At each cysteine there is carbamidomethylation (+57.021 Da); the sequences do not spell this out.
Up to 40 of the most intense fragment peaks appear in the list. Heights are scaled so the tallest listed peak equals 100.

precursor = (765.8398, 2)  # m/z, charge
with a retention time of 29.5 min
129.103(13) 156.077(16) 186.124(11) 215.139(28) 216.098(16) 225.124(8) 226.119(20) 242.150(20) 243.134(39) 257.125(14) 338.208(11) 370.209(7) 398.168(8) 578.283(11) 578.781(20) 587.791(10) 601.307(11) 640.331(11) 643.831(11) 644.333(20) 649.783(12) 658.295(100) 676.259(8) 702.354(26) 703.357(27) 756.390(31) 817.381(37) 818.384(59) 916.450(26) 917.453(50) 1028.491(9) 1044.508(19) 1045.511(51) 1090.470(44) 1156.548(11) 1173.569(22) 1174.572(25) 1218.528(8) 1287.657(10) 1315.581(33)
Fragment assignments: 640.331 y6, 1090.470 y10, 1218.528 y11, 1315.581 y12, 658.295 y12++, 216.098 b2, 649.783 y12-NH3++, 398.168 PQGD internal, 676.259 PQGDYD internal
Best match: TNPQGDYDTSTGKF
P(correct): 90%
Also possible: none
PTMs: none; Formula: C65H95N17O26; Calculated mass: 1529.6634 Da; Matched intensity: 26%; Source protein: Complement C1q subcomponent subunit C (C1QC, P02747); Protein positions: 145-158

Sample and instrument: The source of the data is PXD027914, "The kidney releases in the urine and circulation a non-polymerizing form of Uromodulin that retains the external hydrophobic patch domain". This sample is of Homo sapiens origin. The sample: method: Orbitrap Fusion Lumos, chymotrypsin digest, EThcD. Proteins were cut into peptides with chymotrypsin. Fragmentation technique: HCD.